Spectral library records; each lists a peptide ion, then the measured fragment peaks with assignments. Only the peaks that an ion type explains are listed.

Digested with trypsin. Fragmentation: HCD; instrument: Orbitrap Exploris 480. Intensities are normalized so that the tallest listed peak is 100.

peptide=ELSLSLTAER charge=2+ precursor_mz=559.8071
[102.056, 9] "a_1",
[173.130, 15] "internal-LS-CO",
[175.120, 17] "y_1",
[201.125, 9] "internal-LS",
[215.140, 57] "a_2",
[225.126, 10] "b_2-H2O",
[243.134, 18] "b_2",
[312.158, 14] "b_3-H2O",
[330.169, 6] "b_3",
[375.202, 9] "y_3",
[476.251, 32] "y_4",
[589.332, 34] "y_5",
[676.367, 100] "y_6",
[789.447, 24] "y_7",
[876.485, 79] "y_8"
Confidence: 0.90

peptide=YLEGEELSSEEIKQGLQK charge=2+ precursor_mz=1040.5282
[249.161, 46] "a_2",
[277.156, 30] "b_2",
[445.277, 25] "y_4",
[573.341, 23] "y_5",
[814.517, 22] "y_7",
[834.388, 22] "b_7",
[837.938, 32] "y_15++",
[902.447, 66] "y_16++",
[1031.538, 25] "precursor-H2O++",
[1032.017, 44] "precursor-NH3++",
[1159.614, 83] "y_10",
[1246.677, 100] "y_11",
[1359.757, 47] "y_12",
[1488.814, 33] "y_13"
Confidence: 0.99

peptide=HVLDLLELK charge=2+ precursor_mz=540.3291
[102.056, 19] "imm(E)",
[110.072, 100] "imm(H)",
[129.103, 33] "y_1-H2O",
[130.087, 14] "y_1-NH3",
[147.113, 46] "y_1",
[209.141, 94] "a_2",
[237.136, 66] "b_2",
[260.198, 35] "y_2",
[332.210, 9] "b_3-H2O",
[342.205, 8] "internal-LDL",
[356.219, 7] "internal-LLE",
[465.249, 19] "b_4",
[502.330, 7] "y_4",
[578.333, 31] "b_5",
[615.410, 18] "y_5",
[691.418, 20] "b_6",
[730.434, 27] "y_6",
[820.457, 49] "b_7",
[843.526, 72] "y_7",
[942.594, 36] "y_8"
Confidence: 0.99